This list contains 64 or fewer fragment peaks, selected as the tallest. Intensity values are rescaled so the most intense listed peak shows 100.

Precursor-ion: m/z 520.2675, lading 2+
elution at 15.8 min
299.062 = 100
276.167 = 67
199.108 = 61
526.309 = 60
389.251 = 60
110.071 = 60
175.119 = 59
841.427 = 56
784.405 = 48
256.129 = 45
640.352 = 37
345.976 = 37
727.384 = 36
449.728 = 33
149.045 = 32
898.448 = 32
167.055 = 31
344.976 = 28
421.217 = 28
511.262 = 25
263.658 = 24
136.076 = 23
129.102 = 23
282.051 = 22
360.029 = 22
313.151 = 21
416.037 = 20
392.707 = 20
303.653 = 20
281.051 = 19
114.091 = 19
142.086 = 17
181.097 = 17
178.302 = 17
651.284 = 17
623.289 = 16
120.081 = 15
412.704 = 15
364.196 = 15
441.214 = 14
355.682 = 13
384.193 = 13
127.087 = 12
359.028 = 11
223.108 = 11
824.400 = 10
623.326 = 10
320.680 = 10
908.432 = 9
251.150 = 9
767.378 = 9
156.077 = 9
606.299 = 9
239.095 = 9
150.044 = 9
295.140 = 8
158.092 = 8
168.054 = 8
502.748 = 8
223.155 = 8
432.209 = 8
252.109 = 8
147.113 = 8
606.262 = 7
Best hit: (+27.99)-LGGGSNHITR (confidence 90%)
Mods: formylation on the N-terminus
Monoisotopic mass: 1038.5207 Da
Mass error: -0.2 ppm
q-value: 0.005
Neutral mass: 1038.520 Da
Residues whose order the peaks leave open: none
Fragment matches: y2+ = 276.167, b2+ = 199.108, y4+ = 526.309, y3+ = 389.251, immonium H = 110.071, y1+ = 175.119, y8+ = 841.427, y7+ = 784.405, b3+ = 256.129, y5+ = 640.352, y6+ = 727.384, y9++ = 449.728, y9+ = 898.448, y8++ = 421.217, parent-H2O++ = 511.262, b4+ = 313.151, y7++ = 392.707, a1+ = 114.091, b1+ = 142.086, b2-H2O+ = 181.097, b7+ = 651.284, a7+ = 623.289, y8-NH3++ = 412.704, y6++ = 364.196, y9-NH3++ = 441.214, y6-NH3++ = 355.682, y7-NH3++ = 384.193, y8-NH3+ = 824.400, y5-NH3+ = 623.326, y5++ = 320.680, HI internal = 251.150, y7-NH3+ = 767.378, b4-H2O+ = 295.140, y1-NH3+ = 158.092, HI-CO internal = 223.155, NH internal = 252.109

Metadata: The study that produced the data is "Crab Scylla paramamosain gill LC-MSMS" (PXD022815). This one is from Scylla paramamosain. Cleavage enzyme: trypsin. These are HCD spectra acquired on Orbitrap Fusion Lumos.